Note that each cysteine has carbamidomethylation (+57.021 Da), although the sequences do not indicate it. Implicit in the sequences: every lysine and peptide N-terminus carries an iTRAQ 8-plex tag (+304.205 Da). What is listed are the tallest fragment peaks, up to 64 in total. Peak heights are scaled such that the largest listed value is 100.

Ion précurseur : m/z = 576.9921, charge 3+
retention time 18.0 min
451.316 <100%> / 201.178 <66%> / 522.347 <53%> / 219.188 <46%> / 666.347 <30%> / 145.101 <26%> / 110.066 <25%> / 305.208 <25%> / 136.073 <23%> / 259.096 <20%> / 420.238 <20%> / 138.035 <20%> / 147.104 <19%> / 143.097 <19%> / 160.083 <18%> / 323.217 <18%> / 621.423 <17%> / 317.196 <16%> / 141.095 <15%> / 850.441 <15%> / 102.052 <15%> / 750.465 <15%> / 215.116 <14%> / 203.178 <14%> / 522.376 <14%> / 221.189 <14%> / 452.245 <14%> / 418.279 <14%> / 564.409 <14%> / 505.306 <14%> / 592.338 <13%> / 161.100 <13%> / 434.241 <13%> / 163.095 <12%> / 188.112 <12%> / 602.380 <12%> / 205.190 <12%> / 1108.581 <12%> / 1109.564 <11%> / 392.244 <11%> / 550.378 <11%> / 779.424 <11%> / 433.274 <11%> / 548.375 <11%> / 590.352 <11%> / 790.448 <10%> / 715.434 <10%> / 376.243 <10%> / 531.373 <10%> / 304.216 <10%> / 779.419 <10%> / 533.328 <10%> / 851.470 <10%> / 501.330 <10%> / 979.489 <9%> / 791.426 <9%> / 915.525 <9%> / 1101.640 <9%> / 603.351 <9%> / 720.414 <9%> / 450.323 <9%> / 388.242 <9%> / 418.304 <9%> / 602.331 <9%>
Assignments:
451.316,y1+
522.347,y2+
621.423,y3+
750.465,y4+
452.245,b1+
666.347,b3+
779.424,b4+
979.489,b6+
Likeliest peptide: M(ox)VDLAEEVAK, 0.99
Modified residues: oxidation on M1
Calculated monoisotopic mass: 1727.9589 Da
Precursor mass error: -2.6 ppm
Source protein: E1 ubiquitin-activating enzyme (Ahy_A07g032472, A0A445C6Y4)
Position in protein: 1143-1152
Organism: Arachis hypogaea
Neutral mass: 1727.954 Da

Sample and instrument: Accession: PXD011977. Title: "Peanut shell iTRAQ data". Origin (species): Arachis hypogaea. Sample details: run type: fraction series; material: shell; extract: high-pH reversed-phase peptide fraction; itraq channels: mixed treatment conditions. The protease here was trypsin. Instrument used: TripleTOF 5600.